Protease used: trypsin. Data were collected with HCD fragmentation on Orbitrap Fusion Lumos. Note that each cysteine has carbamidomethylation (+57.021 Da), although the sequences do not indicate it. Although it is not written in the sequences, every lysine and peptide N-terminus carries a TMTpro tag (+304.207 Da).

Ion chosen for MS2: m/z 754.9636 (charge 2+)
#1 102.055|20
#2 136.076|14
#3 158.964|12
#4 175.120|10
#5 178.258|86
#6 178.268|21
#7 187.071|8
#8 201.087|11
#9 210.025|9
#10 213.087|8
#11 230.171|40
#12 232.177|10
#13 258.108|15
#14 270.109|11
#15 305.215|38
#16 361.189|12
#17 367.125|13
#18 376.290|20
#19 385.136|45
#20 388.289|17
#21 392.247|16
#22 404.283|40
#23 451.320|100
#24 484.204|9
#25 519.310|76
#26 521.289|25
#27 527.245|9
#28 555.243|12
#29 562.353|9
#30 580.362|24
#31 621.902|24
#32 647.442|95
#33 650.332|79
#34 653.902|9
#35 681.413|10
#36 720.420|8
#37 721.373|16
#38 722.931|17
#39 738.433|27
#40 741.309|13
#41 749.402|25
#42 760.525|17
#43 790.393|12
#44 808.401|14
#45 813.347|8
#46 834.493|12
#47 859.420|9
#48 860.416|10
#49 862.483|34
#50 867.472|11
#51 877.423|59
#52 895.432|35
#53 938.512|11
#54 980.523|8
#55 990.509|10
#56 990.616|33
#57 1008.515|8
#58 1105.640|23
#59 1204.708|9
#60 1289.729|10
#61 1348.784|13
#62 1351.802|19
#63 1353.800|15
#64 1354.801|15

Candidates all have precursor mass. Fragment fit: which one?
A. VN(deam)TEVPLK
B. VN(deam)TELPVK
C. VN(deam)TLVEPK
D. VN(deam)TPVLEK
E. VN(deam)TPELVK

B - VN(deam)TELPVK.

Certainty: almost certain, 98%
Peaks accounted for: {"451.320": "y1+", "647.442": "y3+", "760.525": "y4+", "990.616": "y6+", "1105.640": "y7+", "404.283": "b1+", "519.310": "b2+", "749.402": "b4+", "862.483": "b5+", "376.290": "a1+", "834.493": "a5+", "102.055": "imm E", "305.215": "cleaved tag"}